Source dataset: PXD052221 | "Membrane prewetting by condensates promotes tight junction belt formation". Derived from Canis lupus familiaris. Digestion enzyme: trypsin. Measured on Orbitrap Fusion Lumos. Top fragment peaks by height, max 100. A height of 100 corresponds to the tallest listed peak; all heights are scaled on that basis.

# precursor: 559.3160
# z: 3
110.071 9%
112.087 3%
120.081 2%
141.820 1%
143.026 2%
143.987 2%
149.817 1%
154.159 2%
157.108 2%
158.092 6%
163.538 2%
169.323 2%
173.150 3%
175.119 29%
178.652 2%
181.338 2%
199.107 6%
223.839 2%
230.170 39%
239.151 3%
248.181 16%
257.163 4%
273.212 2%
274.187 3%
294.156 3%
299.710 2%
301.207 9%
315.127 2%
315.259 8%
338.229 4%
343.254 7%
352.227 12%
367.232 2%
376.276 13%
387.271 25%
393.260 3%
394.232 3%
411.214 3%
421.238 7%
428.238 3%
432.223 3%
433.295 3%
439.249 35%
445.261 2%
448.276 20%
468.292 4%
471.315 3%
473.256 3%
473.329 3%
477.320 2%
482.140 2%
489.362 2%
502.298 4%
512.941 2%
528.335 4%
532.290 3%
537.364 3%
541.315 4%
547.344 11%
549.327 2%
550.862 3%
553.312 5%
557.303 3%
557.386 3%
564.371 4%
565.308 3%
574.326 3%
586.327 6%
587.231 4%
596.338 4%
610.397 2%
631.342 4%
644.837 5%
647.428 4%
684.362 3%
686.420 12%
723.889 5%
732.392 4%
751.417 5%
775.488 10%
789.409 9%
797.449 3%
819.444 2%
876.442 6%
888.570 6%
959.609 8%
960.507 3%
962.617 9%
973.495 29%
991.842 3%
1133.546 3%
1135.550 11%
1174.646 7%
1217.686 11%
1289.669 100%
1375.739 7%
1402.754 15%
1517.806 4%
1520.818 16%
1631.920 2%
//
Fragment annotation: 175.119 [y1+ +R]; 274.187 [y2+ +V]; 387.271 [y3+ +I]; 502.298 [y4+ +D]; 631.342 [y5+ +E]; 732.392 [y6+ +T]; 789.409 [y7+ +G]; 876.442 [y8+ +S]; 973.495 [y9+ +P]; 565.308 [y10++ +R]; 1375.739 [y12+ +FV]; 301.207 [b1+ +[TMT6plex]-A]; 448.276 [b2+ +F]; 547.344 [b3+ +V]; 352.227 [b4++ +R]; 1174.646 [b9+]; 1289.669 [b10+ +D]; 1402.754 [b11+ +I]; 751.417 [b12++ +V]; 157.108 [y1-H2O+]; 158.092 [y1-NH3+]; 257.163 [y2-NH3+]; 686.420 [b4-NH3+]; 273.212 [a1+]; 553.312 [parent-H2O+++]; 587.231 [internal-PSGTED]; 112.087 [imm(R-NH3)]; 120.081 [imm(F)]; 230.170 [cleaved tag]
Assignment: [TMT6plex]-AFVRPSGTEDIVR
Estimated confidence: 0.99
Competing matches: none
Monoisotopic mass: 1674.9256 Da
Precursor mass error: +0.3 ppm
Protein match: Phosphoacetylglucosamine mutase (PGM3, A0A8C0QNK9)
Organism: Canis lupus
Order not fixed by the main ion series: none